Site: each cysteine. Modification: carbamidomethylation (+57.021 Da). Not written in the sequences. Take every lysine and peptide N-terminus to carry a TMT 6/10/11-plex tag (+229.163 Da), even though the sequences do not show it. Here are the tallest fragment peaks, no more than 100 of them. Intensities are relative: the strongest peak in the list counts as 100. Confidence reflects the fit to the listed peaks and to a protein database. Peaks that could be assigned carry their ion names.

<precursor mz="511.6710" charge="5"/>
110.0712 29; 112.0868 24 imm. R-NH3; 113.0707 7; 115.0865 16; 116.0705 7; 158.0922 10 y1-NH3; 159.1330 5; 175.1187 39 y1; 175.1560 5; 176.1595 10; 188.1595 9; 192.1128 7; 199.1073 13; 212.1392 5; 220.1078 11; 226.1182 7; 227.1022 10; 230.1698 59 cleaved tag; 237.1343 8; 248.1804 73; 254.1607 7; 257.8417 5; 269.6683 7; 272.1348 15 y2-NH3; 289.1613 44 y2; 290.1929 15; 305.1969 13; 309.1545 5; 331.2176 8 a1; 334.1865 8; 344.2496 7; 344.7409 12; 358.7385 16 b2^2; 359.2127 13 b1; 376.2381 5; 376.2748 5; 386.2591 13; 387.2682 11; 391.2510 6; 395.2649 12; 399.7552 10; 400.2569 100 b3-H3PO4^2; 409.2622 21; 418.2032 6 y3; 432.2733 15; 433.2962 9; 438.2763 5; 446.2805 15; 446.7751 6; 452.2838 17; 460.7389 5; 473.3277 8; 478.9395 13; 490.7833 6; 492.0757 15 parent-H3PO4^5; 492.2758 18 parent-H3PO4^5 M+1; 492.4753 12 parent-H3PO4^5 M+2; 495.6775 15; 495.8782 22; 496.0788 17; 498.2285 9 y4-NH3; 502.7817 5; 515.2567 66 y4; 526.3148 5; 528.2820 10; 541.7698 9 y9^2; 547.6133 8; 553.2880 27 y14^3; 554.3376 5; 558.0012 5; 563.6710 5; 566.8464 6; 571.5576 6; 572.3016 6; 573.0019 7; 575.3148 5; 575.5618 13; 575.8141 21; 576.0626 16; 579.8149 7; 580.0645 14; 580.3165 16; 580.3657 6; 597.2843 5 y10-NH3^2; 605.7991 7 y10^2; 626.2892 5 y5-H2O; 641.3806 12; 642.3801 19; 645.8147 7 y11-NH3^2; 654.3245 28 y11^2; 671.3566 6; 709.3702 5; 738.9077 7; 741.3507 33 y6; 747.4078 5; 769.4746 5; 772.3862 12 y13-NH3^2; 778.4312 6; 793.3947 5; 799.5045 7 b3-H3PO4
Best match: EKT(+79.97)PPRPQGQRPEPENR
Reliability: very high
PTMs: phosphorylation on T3
Precursor mass error: -1.3 ppm
Share of listed intensity explained: 43%
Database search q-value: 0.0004
Protein: E3 ubiquitin-protein ligase RNF185 (RNF185, Q96GF1)
Residues: 104-120
Order taken from the database: P4-R6, G9-R11, P12-E13

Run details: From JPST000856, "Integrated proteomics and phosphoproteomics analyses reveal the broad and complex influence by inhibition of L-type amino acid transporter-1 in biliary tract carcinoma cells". Sample from Homo sapiens. Conditions of this sample: strain: KKU-213; material: biliary tract cancer cells; extract: IMAC phosphopeptide enrichment. The protein sample was treated with trypsin for digestion. Instrument of acquisition: Q Exactive.